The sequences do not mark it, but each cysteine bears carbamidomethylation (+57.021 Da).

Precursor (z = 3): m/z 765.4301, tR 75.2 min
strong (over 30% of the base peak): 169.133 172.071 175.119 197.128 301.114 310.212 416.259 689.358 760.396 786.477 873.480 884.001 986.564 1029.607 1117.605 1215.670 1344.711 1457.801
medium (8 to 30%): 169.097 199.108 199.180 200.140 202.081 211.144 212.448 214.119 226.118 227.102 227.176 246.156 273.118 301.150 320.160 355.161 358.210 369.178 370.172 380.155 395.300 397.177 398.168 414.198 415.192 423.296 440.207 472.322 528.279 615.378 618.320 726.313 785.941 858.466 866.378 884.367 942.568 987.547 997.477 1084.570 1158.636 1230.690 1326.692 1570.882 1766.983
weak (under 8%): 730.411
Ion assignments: 175.119 (y1); 214.119 (b3); 246.156 (y2); 273.118 (int(ASN)); 301.150 (b4); 310.212 (int(IPV)); 397.177 (b5-H2O); 398.168 (b5-NH3); 415.192 (b5); 423.296 (int(IPVL)); 472.322 (y4); 528.279 (b6); 785.941 (y15^2); 786.477 (y7); 884.001 (y17^2); 942.568 (y9); 1029.607 (y10); 1158.636 (y11); 1215.670 (y12); 1326.692 (y13-H2O); 1344.711 (y13); 1457.801 (y14); 1570.882 (y15); 1766.983 (y17)
Match: AAASNIPVLIEGESGVGKELIAR (near certain, 99%)
PTMs: none
Chemical formula: C100H172N28O33
Monoisotopic mass: 2293.2642 Da
Matched intensity: 43%
Bond coverage: 15 of 22
Order taken from the database: P7-V8, G15-V16, G17-E19

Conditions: The sample was prepared from Hyphomicrobium sp. MC8b. Cell pellets lysed in LDS buffer with bead beating; short SDS-PAGE, single gel band in-gel trypsin digestion; nanoLC C18 90-min gradient on Q Exactive HF, Top20 data-dependent HCD, label-free quantification. The sample: strain: MC8b; material: cells; medium: mineral minimal medium; time: exponential phase; genome: PRJEB40967. Cleavage enzyme: trypsin. For these measurements the instrument was Q Exactive HF.